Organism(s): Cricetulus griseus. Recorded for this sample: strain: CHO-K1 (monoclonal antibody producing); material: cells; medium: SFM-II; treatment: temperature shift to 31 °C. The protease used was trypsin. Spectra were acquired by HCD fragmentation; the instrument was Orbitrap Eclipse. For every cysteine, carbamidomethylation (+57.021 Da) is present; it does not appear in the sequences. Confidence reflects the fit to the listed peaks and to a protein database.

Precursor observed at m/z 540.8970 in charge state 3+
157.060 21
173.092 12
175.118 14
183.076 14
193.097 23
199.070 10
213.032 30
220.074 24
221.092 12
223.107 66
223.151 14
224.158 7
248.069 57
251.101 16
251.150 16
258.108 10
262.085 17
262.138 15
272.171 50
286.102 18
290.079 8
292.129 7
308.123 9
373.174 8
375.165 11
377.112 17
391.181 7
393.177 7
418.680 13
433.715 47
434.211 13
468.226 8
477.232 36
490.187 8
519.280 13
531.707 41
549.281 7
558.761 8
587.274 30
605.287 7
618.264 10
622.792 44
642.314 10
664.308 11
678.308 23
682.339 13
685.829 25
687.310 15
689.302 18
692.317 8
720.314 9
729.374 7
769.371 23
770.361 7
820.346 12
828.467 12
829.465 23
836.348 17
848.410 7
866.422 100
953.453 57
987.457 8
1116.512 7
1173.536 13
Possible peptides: {"SCEAGYSPSYKEDK": 0.99}
Modified residues: only the fixed ones
Formula: C68H101N17O27S
Monoisotopic mass: 1619.6774 Da
Mass error: -5.0 ppm
Bonds covered: 11 of 13
Measured neutral mass: 1619.669 Da
Interpreted peaks: int GY-CO 193.097, a2 220.074, int GY 221.092, int YS-CO 223.107, b2 248.069, int YS 251.101, int EAG 258.108, int CE-CO 262.085, y2 262.138, int CE 290.079, int AGY 292.129, int GYS 308.123, y3-H2O 373.174, b3 377.112, y3 391.181, y7^2 433.715, y8-H2O^2 468.226, y8^2 477.232, y4 519.280, y9^2 558.761, y10^2 587.274, int PSYKE 605.287, y11^2 622.792, y12-H2O^2 678.308, y5 682.339, y12^2 687.310, int PSYKED 720.314, y6 769.371, y7-H2O 848.410, y7 866.422, y8 953.453, y9 1116.512, y10 1173.536